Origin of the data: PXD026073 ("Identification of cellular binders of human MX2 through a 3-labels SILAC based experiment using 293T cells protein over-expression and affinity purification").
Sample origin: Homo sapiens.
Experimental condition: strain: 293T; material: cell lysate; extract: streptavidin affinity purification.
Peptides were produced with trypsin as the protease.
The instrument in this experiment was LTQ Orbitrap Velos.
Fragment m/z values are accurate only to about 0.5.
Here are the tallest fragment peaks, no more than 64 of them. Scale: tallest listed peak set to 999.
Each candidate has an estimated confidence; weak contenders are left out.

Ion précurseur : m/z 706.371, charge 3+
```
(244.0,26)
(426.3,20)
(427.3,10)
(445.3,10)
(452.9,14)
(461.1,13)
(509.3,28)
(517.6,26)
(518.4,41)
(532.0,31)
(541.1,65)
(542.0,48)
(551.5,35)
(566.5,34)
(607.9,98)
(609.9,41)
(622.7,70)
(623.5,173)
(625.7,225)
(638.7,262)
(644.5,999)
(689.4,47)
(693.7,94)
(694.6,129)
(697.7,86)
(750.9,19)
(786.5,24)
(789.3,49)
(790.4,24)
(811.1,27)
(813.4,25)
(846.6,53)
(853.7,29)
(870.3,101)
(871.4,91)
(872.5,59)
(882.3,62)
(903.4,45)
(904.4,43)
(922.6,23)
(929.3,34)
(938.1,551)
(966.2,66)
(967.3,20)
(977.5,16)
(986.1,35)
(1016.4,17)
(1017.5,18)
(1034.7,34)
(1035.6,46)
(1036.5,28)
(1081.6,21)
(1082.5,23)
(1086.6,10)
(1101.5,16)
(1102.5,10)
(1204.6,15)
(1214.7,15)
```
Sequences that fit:
1. ADPAAASH[Carbamidomethyl]PLLLNGDATVAQK	doubtful, 35%
2. something else	leaning, 65%
Observed mass: 2116.091 Da
Marked peaks: 644.5 y19+++, 638.7 y19-H2O+++ or y19-NH3+++, 607.9 b12++, 693.7 b14++, 966.2 y19++, 882.3 y17++, 846.6 y16++, 789.3 y8, 903.4 y9, 551.5 b11++, 986.1 b20++, 811.1 y15++, 790.4 y8 M+1, 786.5 b16++, 1101.5 b11, 1214.7 b12, 1102.5 b11 M+1